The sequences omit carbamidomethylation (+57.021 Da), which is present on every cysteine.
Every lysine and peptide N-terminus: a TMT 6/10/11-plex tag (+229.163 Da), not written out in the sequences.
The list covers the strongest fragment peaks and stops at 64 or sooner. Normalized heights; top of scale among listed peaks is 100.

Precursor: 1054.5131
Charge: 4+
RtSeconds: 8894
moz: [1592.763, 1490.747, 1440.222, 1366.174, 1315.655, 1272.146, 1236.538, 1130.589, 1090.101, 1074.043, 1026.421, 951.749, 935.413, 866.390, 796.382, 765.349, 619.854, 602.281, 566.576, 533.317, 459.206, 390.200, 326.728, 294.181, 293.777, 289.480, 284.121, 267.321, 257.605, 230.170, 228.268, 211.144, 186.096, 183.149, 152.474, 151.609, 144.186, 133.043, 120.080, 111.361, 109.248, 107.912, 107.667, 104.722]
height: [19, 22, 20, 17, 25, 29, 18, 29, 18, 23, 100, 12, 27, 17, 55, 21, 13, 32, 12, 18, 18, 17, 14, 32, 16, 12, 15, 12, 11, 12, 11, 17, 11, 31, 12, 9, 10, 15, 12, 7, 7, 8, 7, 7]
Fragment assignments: 120.080 imm. F, 133.043 imm. C(cam), 183.149 internal PI-CO, 211.144 internal PI, 230.170 cleaved tag, 390.200 b1, 533.317 y4, 602.281 b3, 765.349 b4, 796.382 y15^2, 866.390 b5, 1026.421 b6, 1074.043 y20^2, 1130.589 y21^2, 1272.146 y24^2, 1315.655 y25^2, 1366.174 y26^2
Possible peptides: {"CPDYTCPITFTSPADITILLDGSASVGSHNFDTTRR": "fairly high"}
PTMs: only the fixed ones; Elemental formula: C179[13C]4H285N48[15N]O61S2; Precursor error: -0.4 ppm; Share of listed intensity explained: 55%; Backbone bonds with an ion: 12 of 35; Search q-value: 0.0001; Protein: VWFA domain-containing protein (COL6A1, A0ABI8AFY4); Organism: Felis catus

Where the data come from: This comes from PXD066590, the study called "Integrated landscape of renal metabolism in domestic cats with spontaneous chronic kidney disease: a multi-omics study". The sample analysed here came from Felis catus. The sample: material: kidney medulla. Cleaved with trypsin. Source instrument: Orbitrap Fusion Lumos.